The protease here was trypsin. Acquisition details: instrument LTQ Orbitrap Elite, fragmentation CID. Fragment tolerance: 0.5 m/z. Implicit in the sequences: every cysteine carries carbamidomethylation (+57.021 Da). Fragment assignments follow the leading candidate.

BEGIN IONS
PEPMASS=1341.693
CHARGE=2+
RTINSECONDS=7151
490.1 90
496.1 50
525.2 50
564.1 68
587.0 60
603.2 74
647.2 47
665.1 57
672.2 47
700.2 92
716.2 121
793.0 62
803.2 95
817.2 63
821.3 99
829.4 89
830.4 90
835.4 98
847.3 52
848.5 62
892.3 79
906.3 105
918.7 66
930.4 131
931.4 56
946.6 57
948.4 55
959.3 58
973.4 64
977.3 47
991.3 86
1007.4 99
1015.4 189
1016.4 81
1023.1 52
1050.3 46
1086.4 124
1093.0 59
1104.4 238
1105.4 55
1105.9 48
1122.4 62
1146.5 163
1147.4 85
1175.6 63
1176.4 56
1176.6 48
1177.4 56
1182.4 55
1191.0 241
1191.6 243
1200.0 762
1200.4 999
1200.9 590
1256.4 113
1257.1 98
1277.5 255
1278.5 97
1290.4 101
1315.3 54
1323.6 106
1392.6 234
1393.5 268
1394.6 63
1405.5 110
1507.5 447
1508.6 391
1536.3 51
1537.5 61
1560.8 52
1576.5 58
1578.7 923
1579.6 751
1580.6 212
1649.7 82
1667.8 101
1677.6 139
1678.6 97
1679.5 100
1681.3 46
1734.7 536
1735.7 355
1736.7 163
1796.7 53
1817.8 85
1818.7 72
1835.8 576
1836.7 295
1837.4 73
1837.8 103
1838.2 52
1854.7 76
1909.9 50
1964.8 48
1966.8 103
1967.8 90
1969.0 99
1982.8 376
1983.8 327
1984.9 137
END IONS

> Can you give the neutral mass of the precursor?
2681.371 Da, where the mass equals 2 times (m/z − 1.00728).

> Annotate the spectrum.
490.1 = y4, 603.2 = y5 +L, 716.2 = y6 +L, 829.4 = y7 +I, 1015.4 = y9 +GE, 1146.5 = y10 +M, 1277.5 = y11 +M, 1392.6 = y12 +D, 1507.5 = y13 +D, 1578.7 = y14 +A, 1200.4 = y22^2+, 1256.4 = y23^2+ +I, 991.3 = b10, 1104.4 = b11 +I, 1175.6 = b12 +A, 1290.4 = b13 +D, 1405.5 = b14 +D, 1966.8 = b19, 1191.0 = y22-H2O^2+, 973.4 = b10-H2O, 1086.4 = b11-H2O, 1649.7 = b16-H2O, 1835.8 = b18-H2O, 906.3 = a9, 1016.4 = y9 M+1, 1105.4 = b11 M+1, 1147.4 = y10 M+1, 1278.5 = y11 M+1, 1508.6 = y13 M+1, 1579.6 = y14 M+1, 1836.7 = b18-H2O M+1, 1967.8 = b19 M+1

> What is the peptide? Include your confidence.
LGIPTGFFTGIADDMMGEILLETLK
Confidence: 0.99

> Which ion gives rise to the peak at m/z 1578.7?
The signal at m/z 1578.7 is annotated y14: the last 14 residues (ADDMMGEILLETLK), charge 1+.

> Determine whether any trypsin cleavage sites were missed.
None present.